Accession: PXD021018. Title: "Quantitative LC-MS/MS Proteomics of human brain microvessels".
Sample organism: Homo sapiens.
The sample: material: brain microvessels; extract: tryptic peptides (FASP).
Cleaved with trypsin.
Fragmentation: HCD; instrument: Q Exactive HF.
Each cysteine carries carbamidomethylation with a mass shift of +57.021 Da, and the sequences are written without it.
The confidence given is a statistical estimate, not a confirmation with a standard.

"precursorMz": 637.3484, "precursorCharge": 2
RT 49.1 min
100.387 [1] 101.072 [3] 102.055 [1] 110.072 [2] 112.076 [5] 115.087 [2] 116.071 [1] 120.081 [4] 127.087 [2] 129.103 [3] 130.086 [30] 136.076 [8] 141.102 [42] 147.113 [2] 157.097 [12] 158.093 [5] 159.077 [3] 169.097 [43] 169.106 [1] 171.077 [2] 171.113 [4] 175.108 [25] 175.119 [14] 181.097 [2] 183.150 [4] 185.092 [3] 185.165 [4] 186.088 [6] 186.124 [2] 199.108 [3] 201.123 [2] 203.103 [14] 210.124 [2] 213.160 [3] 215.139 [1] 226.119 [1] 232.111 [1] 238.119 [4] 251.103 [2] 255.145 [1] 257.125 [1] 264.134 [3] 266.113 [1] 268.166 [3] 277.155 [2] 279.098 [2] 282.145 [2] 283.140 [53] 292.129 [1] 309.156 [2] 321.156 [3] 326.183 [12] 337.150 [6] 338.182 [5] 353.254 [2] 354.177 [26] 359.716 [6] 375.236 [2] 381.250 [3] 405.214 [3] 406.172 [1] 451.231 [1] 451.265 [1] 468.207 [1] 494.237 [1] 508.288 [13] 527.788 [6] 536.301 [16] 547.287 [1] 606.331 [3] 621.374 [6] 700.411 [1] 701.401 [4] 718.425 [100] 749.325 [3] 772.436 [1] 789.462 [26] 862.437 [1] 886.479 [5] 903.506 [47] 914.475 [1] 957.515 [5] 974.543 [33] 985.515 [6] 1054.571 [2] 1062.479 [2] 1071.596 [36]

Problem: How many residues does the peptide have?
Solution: It has 12 residues.

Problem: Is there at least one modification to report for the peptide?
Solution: No, none.

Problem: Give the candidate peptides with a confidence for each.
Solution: TTPANAPIGLYR
Confidence in the match: 99%

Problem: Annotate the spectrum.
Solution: 175.119 (y1), 338.182 (y2), 451.265 (y3), 508.288 (y4), 621.374 (y5), 718.425 (y6), 359.716 (y6²⁺), 789.462 (y7), 903.506 (y8), 974.543 (y9), 1071.596 (y10), 536.301 (y10²⁺), 203.103 (b2), 158.093 (y1-NH3), 321.156 (y2-NH3), 701.401 (y6-NH3), 772.436 (y7-NH3), 886.479 (y8-NH3), 957.515 (y9-NH3), 1054.571 (y10-NH3), 527.788 (y10-NH3²⁺), 185.092 (b2-H2O), 282.145 (b3-H2O), 468.207 (b5-NH3), 175.108 (a2), 141.102 (int PA-CO), 169.097 (int PA), 171.113 (int IG), 181.097 (int TP-H2O), 186.088 (int AN), 199.108 (int TP), 257.125 (int ANA), 268.166 (int PIG), 277.155 (int LY), 283.140 (int PAN), 354.177 (int PANA), 381.250 (int PIGL), 451.231 (int PANAP), 136.076 (Imm-Y)

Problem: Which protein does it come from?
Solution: Protein-glutamine gamma-glutamyltransferase 2 (TGM2, P21980), residues 105 to 116.

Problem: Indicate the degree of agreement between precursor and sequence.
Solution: From the calculated m/z, 637.3486, an error of -0.3 ppm follows.